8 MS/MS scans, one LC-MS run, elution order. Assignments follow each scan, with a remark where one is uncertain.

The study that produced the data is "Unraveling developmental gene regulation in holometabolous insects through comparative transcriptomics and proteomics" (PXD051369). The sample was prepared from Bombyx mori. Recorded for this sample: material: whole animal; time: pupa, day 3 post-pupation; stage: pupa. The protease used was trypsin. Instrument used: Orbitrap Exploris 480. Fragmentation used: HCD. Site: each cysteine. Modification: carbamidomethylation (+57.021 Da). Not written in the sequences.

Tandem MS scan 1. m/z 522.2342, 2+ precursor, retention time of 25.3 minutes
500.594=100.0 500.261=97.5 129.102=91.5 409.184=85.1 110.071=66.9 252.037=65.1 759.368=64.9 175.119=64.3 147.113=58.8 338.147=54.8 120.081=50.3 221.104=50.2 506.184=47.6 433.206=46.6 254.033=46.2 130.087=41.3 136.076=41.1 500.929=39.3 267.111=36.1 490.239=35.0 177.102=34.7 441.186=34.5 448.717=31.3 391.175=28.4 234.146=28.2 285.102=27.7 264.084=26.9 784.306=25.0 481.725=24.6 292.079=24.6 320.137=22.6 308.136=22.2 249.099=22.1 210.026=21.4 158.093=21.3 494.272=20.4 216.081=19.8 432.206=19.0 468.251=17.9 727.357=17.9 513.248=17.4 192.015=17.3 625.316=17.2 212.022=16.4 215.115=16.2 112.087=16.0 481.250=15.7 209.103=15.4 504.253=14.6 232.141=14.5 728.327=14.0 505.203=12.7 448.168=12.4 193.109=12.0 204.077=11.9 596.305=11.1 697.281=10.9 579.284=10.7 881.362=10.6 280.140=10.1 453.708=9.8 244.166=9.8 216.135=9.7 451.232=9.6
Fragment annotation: 147.113: y1 +K; 234.146: y2 +S; 468.251: y4 +SF; 596.305: y5 +Q; 759.368: y6 +Y; 448.717: y7++ +H; 285.102: b2 +M[+15.9949]H; 448.168: b3 +Y; 129.102: y1-H2O; 130.087: y1-NH3; 216.135: y2-H2O; 579.284: y5-NH3; 221.104: b2-CH4SO; 490.239: prec-CH4SO++; 110.071: H immonium; 120.081: F immonium; 136.076: Y immonium
Assignment: M[+15.9949]HYQSFSK (99%)

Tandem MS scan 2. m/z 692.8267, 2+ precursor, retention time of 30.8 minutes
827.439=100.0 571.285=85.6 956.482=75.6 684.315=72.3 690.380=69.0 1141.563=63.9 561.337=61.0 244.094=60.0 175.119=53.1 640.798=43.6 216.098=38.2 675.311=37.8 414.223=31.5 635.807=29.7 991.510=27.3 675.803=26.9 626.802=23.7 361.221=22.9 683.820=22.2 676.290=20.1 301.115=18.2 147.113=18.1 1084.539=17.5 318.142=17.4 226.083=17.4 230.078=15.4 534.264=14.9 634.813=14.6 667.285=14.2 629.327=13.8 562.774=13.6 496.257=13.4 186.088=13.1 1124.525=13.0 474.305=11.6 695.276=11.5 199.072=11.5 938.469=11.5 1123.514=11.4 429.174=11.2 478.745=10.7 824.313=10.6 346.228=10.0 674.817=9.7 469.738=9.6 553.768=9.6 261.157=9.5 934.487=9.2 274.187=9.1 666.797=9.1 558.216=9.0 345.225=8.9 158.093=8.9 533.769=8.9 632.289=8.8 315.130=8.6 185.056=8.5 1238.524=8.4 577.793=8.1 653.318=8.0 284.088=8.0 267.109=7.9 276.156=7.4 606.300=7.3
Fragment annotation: 175.119: y1 +R; 274.187: y2 +V; 361.221: y3 +S; 474.305: y4 +L; 561.337: y5 +S; 690.380: y6 +E; 827.439: y7 +H; 414.223: y7++; 956.482: y8 +E; 478.745: y8++; 1084.539: y9 +Q; 1141.563: y10 +G; 571.285: y10++; 635.807: y11++ +E; 244.094: b2 +NE; 301.115: b3 +G; 429.174: b4 +Q; 558.216: b5 +E; 695.276: b6 +H; 824.313: b7 +E; 158.093: y1-NH3; 938.469: y8-H2O; 469.738: y8-H2O++; 533.769: y9-H2O++; 534.264: y9-NH3++; 562.774: y10-NH3++; 626.802: y11-H2O++; 226.083: b2-H2O; 284.088: b3-NH3; 216.098: a2; 667.285: a6; 683.820: prec-H2O++; 684.315: prec-NH3++; 186.088: internal GQ; 267.109: internal EH; 315.130: internal EGQ
Assignment: NEGQEHESLSVR (99%)

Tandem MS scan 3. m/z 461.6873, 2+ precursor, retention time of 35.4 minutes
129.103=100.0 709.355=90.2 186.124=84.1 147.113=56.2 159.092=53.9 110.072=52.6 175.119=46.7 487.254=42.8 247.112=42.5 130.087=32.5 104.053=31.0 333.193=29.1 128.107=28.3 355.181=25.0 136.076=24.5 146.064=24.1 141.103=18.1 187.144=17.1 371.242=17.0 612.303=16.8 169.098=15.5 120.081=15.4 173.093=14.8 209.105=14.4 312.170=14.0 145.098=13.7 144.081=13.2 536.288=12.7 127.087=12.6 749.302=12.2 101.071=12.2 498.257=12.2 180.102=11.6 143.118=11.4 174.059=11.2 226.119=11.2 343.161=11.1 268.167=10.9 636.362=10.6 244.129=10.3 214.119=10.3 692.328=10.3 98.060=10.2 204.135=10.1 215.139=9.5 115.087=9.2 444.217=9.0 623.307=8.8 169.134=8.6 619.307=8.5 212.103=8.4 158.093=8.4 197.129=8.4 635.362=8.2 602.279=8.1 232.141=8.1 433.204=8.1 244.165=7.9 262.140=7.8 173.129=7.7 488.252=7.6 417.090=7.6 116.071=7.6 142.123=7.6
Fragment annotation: 147.113: y1 +K; 262.140: y2 +D; 487.254: y4 +PQ; 244.129: y4++; 602.279: y5 +D; 174.059: b1 +[+42.0106]-M; 129.103: y1-H2O; 130.087: y1-NH3; 146.064: a1; 101.071: Q immonium; 104.053: M immonium
Assignment: [+42.0106]-MM[+15.9949]DPQDK (95%); alternatively [+42.0106]-M[+15.9949]MDPQDK (5%)
Same sequence; the site is what is uncertain.

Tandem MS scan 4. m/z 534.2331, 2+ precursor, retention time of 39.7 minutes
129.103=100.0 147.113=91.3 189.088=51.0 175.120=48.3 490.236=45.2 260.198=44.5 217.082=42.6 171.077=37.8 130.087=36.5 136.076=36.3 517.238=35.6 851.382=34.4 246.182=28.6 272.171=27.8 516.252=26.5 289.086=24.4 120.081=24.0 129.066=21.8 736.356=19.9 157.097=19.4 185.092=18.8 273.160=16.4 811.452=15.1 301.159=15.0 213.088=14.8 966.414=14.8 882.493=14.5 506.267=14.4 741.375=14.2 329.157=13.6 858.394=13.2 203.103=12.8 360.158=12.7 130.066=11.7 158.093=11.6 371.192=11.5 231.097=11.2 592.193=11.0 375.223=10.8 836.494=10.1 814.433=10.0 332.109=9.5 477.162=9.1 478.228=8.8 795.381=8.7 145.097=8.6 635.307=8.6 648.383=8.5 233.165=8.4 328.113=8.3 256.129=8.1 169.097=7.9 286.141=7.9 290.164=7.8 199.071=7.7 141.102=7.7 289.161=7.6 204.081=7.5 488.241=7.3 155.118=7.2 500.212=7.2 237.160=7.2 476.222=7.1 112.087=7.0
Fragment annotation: 147.113: y1 +K; 260.198: y2 +I; 375.223: y3 +D; 506.267: y4 +M; 635.307: y5 +E; 736.356: y6 +T; 851.382: y7 +D; 966.414: y8 +D; 217.082: b2 +TD; 332.109: b3 +D; 129.103: y1-H2O; 130.087: y1-NH3; 199.071: b2-H2O; 189.088: a2; 360.158: internal MDI
Assignment: TDDTEMDIK (99%)

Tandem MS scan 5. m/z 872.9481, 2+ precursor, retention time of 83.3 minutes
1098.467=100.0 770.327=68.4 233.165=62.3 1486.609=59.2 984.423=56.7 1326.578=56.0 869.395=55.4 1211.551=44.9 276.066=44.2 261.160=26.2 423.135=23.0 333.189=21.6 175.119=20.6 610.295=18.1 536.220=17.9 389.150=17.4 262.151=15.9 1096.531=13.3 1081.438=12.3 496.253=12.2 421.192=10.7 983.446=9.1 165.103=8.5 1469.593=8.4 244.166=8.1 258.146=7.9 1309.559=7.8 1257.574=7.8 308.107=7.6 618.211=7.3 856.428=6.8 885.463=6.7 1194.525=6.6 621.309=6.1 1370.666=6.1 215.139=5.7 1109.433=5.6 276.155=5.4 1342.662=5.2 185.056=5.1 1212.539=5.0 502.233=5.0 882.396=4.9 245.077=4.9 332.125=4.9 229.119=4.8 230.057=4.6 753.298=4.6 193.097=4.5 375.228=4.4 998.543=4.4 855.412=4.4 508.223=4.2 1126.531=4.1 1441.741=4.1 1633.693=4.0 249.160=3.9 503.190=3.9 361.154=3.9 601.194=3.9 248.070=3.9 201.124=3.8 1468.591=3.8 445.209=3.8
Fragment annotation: 244.166: y2 +PK; 885.463: y7; 998.543: y8 +I; 1370.666: b11-NH3; 215.139: a2
Assignment: ELDEFLIFHDKNPK (55%)

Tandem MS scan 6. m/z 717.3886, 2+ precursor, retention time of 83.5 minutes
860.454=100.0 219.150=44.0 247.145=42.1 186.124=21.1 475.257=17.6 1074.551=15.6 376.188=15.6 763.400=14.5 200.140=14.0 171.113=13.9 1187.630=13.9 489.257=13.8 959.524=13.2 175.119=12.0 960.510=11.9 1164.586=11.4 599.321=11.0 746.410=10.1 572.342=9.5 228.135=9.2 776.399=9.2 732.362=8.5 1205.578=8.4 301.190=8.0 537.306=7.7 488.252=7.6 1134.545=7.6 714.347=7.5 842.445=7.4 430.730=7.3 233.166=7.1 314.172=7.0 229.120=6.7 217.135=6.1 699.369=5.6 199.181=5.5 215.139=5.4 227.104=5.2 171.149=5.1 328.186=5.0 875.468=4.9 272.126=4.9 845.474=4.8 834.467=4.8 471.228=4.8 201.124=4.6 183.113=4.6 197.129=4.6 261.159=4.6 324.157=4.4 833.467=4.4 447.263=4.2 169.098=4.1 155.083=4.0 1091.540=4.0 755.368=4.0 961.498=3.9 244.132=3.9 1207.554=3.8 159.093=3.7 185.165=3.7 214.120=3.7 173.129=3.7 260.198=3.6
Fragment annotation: 260.198: y2 +LK; 572.342: y6; 746.410: y8 +SS; 845.474: y9 +V; 960.510: y10 +D; 1164.586: y12 +GF; 171.113: b2 +AV
Assignment: AVVGFDVSSPGSALK (90%)

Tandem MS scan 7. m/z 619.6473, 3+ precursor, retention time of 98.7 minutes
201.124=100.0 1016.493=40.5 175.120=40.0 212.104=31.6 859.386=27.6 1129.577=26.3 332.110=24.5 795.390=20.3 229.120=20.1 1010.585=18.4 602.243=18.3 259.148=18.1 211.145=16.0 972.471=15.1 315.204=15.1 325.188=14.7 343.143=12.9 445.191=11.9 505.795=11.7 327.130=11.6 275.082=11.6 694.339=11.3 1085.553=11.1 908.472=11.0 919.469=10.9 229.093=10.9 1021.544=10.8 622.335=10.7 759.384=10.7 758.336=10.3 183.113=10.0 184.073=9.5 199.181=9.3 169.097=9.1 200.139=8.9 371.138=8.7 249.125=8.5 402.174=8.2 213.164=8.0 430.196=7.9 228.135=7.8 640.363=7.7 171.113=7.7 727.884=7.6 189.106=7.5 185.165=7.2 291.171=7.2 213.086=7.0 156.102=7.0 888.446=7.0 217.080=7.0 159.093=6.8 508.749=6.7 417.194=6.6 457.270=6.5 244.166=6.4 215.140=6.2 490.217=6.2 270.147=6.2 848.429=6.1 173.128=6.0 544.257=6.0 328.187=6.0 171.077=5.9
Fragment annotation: 175.120: y1 +R; 758.336: y8; 859.386: y9 +T; 430.196: y9++; 972.471: y10 +I; 1085.553: y11 +L; 229.120: b2 +DI; 445.191: b4 +SE; 694.339: y8-CH4SO; 795.390: y9-CH4SO; 908.472: y10-CH4SO; 201.124: a2; 328.187: internal DIV; 332.110: internal SED
Assignment: DISEDIVLITGAGHGM[+15.9949]GR (90%)

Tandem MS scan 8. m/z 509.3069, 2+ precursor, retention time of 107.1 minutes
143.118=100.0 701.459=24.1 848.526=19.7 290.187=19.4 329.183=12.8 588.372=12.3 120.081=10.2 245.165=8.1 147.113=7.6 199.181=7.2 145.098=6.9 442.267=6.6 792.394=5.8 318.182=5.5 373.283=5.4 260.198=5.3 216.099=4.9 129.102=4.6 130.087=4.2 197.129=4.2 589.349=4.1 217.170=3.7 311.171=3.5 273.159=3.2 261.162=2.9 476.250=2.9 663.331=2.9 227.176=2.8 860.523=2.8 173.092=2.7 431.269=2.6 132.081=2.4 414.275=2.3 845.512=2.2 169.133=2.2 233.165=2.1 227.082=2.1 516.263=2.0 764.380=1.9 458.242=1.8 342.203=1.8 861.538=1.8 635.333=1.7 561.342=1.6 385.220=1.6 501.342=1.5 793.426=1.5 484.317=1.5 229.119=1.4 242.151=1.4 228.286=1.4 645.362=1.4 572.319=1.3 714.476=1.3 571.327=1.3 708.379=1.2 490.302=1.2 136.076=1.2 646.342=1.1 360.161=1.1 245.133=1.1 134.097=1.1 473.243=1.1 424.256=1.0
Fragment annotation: 147.113: y1 +K; 260.198: y2 +L; 373.283: y3 +L; 714.476: y6 +LDL; 845.512: y7 +M; 173.092: b2 +TA; 129.102: y1-H2O; 130.087: y1-NH3; 145.098: a2
Assignment: TAMLDLLLK (90%)